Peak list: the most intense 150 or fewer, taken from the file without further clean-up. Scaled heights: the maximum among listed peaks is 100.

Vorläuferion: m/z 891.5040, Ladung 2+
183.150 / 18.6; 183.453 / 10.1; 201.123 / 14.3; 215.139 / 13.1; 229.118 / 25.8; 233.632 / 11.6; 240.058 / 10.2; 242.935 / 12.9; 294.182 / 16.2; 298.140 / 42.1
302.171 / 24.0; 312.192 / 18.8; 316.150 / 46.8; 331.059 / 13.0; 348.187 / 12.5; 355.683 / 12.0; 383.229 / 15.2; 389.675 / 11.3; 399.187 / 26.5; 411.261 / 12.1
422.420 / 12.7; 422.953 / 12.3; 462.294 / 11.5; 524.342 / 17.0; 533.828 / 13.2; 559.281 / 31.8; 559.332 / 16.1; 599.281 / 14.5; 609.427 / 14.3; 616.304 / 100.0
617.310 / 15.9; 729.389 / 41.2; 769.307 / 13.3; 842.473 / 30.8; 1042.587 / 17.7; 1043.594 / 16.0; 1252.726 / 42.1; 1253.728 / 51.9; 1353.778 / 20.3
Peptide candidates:
#1 LDSITPLTVLLGPNGSGK (0.99)
PTMs: none; Chemical formula: C79H136N20O26; Calculated mass: 1780.9935 Da; Explained intensity: 73%; Bonds covered: 10 of 17; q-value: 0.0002; Source protein: Uncharacterized protein (CT0909, Q8KDY5); Neutral mass: 1780.993 Da
Fragment assignments: 616.304 is y(7); 1253.728 is y(13) isotope; 316.150 is b(3); 298.140 is b(3)-H2O; 1252.726 is y(13); 729.389 is y(8); 559.281 is y(6); 842.473 is y(9); 229.118 is b(2); 302.171 is int SIT; 1353.778 is y(14); 312.192 is int ITP; 1042.587 is y(11); 524.342 is int PLTVL; 294.182 is int ITP-H2O; 1043.594 is y(11) isotope; 617.310 is y(7) isotope; 599.281 is y(7)-NH3; 201.123 is a(2); 215.139 is int IT; 348.187 is y(4); 411.261 is int PLTV

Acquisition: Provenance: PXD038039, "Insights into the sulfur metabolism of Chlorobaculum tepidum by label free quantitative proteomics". The sample under study is from Chlorobaculum tepidum TLS. The digesting enzyme was trypsin. Note that fragmentation was by HCD.